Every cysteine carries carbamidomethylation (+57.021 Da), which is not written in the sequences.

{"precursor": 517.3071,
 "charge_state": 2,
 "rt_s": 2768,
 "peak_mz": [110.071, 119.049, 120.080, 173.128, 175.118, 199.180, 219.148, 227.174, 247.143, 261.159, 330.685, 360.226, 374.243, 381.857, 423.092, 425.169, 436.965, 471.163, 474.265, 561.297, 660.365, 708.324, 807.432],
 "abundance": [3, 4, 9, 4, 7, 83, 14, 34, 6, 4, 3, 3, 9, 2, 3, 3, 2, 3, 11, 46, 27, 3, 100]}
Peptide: LIFVSGLER (secure)
PTMs: none; Chemical formula: C48H80N12O13; Monoisotopic mass: 1032.5968 Da; Explained intensity: 93%; Backbone bonds with an ion: 5 of 8; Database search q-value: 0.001; Taxon: Mycolicibacterium smegmatis; Observed mass: 1032.600 Da; Stretches of unproven order: G6-E8
Ion assignments: 120.08 = imm. F | 175.12 = y1 | 199.18 = a2 | 219.15 = int FV-CO | 227.17 = b2 | 247.14 = int FV | 261.16 = int IF | 330.69 = y6++ | 360.23 = int IFV | 374.24 = b3 | 474.27 = y4 | 561.30 = y5 | 660.37 = y6 | 807.43 = y7

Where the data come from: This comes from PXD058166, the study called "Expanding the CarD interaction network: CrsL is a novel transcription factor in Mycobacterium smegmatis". The sample was taken from Mycolicibacterium smegmatis. Conditions of this sample: material: cells; genotype: ApeB-FLAG; treatment: anhydrotetracycline induction; dose: 10 ng/mL anhydrotetracycline; time: stationary phase (24 h); medium: Middlebrook 7H9 with 0.2% glycerol and 0.05% Tween 80; extract: anti-FLAG immunoprecipitation eluate. The digesting enzyme was trypsin. MS instrument: Orbitrap Fusion Lumos | fragmentation: HCD.